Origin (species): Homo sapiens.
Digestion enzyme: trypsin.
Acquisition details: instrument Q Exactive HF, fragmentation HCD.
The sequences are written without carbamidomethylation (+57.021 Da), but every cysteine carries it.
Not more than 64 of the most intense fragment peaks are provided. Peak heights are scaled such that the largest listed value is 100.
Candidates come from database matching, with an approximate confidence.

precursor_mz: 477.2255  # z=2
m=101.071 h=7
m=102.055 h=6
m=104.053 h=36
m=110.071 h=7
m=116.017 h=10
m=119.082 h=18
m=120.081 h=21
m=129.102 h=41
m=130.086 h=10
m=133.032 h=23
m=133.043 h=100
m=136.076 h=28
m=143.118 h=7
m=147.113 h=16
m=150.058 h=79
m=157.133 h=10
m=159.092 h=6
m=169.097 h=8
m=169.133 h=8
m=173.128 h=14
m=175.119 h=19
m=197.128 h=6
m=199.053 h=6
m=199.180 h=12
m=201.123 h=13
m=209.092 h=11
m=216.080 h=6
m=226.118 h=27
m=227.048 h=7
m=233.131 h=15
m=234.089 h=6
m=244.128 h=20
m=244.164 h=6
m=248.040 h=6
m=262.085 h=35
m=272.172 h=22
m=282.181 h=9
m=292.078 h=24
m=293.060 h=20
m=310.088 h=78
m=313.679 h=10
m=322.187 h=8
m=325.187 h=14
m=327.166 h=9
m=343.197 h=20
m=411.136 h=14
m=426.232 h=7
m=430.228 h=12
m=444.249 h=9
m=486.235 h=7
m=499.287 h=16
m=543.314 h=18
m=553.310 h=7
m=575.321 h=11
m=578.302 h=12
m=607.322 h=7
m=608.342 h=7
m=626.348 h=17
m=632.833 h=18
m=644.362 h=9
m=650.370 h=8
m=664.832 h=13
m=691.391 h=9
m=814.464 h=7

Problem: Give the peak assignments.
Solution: y(1) +M at 150.058; y(2) +C at 310.088; y(3) +T at 411.136; b(2) +DK at 244.128; b(3) +V at 343.197; b(4) +S at 430.228; b(5) +L at 543.314; b(6) +T at 644.362; y(2)-H2O at 292.078; b(2)-H2O at 226.118; b(3)-H2O at 325.187; b(6)-H2O at 626.348; b(6)-H2O^2+ at 313.679; immonium M at 104.053; immonium C(cam) at 133.043

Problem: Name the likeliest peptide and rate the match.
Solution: {"DKVSLTCM": "confident, 99%"}

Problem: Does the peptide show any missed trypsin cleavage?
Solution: Missed cleavages: 1; C-terminal to K2.

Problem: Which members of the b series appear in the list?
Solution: b2, b3, b4, b5 and b6.

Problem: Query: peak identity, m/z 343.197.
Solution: m/z 343.197 is labelled b(3), which refers to the first 3 residues (DKV), charge 1+.

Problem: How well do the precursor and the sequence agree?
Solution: The calculated value is m/z 477.2252, and the resulting error is +0.7 ppm.